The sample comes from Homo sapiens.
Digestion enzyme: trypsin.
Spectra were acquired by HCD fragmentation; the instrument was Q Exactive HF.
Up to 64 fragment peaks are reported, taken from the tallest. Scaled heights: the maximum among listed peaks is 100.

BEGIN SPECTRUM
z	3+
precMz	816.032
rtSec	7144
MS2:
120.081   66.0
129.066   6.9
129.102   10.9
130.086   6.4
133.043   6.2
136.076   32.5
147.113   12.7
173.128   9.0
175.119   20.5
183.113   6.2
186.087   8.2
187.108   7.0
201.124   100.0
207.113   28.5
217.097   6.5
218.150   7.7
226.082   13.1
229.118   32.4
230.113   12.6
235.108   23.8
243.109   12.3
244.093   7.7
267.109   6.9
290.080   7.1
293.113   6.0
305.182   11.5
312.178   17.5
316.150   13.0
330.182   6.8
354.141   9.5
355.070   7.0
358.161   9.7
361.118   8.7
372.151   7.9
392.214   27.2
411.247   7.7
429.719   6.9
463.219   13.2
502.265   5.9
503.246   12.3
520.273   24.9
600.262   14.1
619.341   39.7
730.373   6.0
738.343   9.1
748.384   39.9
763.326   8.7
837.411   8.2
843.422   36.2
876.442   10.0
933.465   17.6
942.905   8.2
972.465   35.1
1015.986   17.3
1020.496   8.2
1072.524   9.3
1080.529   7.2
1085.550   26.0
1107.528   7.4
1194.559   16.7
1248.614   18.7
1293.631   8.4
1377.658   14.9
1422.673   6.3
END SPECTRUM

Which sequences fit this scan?
* FSLDVC(cam)EAM(ox)EYLEGNNFVHR - firm

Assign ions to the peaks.
immonium F = 120.081; y7+ = 843.422; y8+ = 972.465; immonium Y = 136.076; a2+ = 207.113; y9+ = 1085.550; b2+ = 235.108; y1+ = 175.119; y10+ = 1248.614; y2+ = 312.178; y11+ = 1377.658; b4+ = 463.219; internal SLD = 316.150; internal C(cam)EA = 361.118; y15++ = 942.905; y3+ = 411.247; b3-H2O+ = 330.182; b2-H2O+ = 217.097; immonium C(cam) = 133.043
Likely interfering peptide: DIENQYETQITQIEHEVSSSGQEVQSSAK, charge 4, m/z 816.88; its peaks: y1+ = 147.113; y2+ = 218.150; b2+ = 229.118; y3+ = 305.182; b3+ = 358.161; y4+ = 392.214; y5+ = 520.273; b5+ = 600.262; y6+ = 619.341; y7+ = 748.384; b6+ = 763.326; y8+ = 876.442; y9+ = 933.465; y10+ = 1020.496; y11+ = 1107.528; y12+ = 1194.559; y13+ = 1293.631; y14+ = 1422.673